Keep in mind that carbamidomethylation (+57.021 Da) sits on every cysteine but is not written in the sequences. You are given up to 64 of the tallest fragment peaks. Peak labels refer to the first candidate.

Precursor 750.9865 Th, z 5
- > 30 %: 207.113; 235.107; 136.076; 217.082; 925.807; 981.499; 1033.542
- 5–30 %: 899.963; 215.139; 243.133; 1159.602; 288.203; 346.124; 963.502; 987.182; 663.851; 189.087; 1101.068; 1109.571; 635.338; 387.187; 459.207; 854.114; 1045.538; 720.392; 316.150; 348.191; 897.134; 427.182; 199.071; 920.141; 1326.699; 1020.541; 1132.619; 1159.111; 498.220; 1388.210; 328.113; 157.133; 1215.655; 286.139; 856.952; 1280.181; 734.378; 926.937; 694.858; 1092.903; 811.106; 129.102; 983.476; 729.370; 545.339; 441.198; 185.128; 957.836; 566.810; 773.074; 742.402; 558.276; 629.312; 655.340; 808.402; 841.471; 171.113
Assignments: 136.076 [immonium Y], 157.133 [internal AI-28], 171.113 [internal VA], 185.128 [internal AI], 189.087 [internal ES-28], 199.071 [internal ES-18], 207.113 [a2], 215.139 [internal TI], 217.082 [internal ES], 235.107 [b2], 243.133 [internal LE], 288.203 [y2], 316.150 [internal SEV], 328.113 [internal ESE-18], 346.124 [internal ESE], 348.191 [b3], 387.187 [internal SEVA], 459.207 [internal LESE], 545.339 [y4], 566.810 [y9^2+], 635.338 [y10^2+], 655.340 [y11-17^2+], 663.851 [y11^2+], 720.392 [y12^2+], 773.074 [y20^3+], 899.963 [y16^2+], 925.807 [y24^3+], 963.502 [y25^3+], 981.499 [y17^2+], 987.182 [y26^3+], 1033.542 [y8], 1045.538 [y18^2+], 1101.068 [y19-17^2+], 1109.571 [y19^2+], 1132.619 [y9], 1159.111 [y20^2+], 1215.655 [y21^2+], 1280.181 [y22^2+], 1326.699 [y11], 1388.210 [y24^2+]
Match: AYLESEVAISEELVQKYSNSALGHVNCTIKELR (confidence 99%)
Modifications: only the fixed ones
Calculated mass: 3749.8934 Da
Mass error: +0.7 ppm
From protein: Reticulon-4 (RTN4, Q9NQC3)
Taxon: Homo sapiens
Neutral mass: 3749.896 Da
Residues whose order the peaks leave open: A1-Y2, E4-V7, S10-E11, S18-A21, N26-I29, K30-E31, L32-R33

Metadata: Biological source: Homo sapiens. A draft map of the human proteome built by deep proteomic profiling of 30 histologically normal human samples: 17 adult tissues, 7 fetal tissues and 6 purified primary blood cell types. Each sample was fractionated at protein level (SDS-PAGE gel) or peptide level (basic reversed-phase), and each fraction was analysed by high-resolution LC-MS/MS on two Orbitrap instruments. Sample details: clinical group: histologically normal; time: fetal; material: ovary; extract: basic reversed-phase peptide fractionation; method: basic reversed-phase fractionation, LTQ Orbitrap Elite; fraction: 13. Proteolysis was carried out with trypsin. Fragmentation was done with HCD.